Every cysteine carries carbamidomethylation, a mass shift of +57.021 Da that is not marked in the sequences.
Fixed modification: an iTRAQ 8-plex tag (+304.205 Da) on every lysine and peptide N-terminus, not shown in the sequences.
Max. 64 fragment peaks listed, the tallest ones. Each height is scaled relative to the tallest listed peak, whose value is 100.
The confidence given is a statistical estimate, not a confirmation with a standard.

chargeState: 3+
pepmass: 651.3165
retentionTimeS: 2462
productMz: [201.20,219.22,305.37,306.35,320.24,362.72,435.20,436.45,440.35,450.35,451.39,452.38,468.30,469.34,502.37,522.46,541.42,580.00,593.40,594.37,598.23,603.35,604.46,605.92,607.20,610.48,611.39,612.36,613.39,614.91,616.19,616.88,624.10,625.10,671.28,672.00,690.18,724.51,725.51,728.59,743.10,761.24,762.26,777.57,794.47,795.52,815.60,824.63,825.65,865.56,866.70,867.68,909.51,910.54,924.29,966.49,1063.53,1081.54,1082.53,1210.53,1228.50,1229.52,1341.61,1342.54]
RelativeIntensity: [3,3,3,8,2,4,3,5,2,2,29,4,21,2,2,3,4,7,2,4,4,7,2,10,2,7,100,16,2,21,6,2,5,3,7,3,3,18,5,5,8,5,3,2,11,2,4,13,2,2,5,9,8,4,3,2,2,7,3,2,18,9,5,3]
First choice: YYYDGDM(ox)ICK - almost certain
Mods: oxidation on M7
Calculated monoisotopic mass: 1950.9317 Da
Explained intensity: 73%
Bond coverage: 8 of 9
Source protein: GA binding protein transcription factor subunit alpha (Gabpa, D4ACQ9)
Residues: 382-391
Measured neutral mass: 1950.928 Da
Peaks accounted for:
ion	m/z
y2 2+	306.35
a1	440.35
y1	451.39
y1 13C	452.38
b1	468.30
b1 13C	469.34
y6 2+	522.46
b6 2+	541.42
y7 2+	580.00
y2-H2O	593.40
y2-NH3	594.37
a2	603.35
b7-H2O 2+	605.92
y2	611.39
y2 13C	612.36
b7 2+	614.91
y3	724.51
y3 13C	725.51
y9 2+	743.10
b3	794.47
b3 13C	795.52
b4	909.51
b4 13C	910.54
b5	966.49
b6-H2O	1063.53
b6	1081.54
b6 13C	1082.53
b7-H2O	1210.53
b7	1228.50
b7 13C	1229.52
b8	1341.61
b8 13C	1342.54

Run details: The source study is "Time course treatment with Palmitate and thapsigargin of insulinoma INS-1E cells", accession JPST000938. Biological source: Rattus rattus. Recorded for this sample: material: INS-1E insulinoma cells; strain: INS-1E. Digested with trypsin. Acquisition details: instrument LTQ Orbitrap Velos, fragmentation CID. MS2 resolution: low (0.5 m/z tolerance).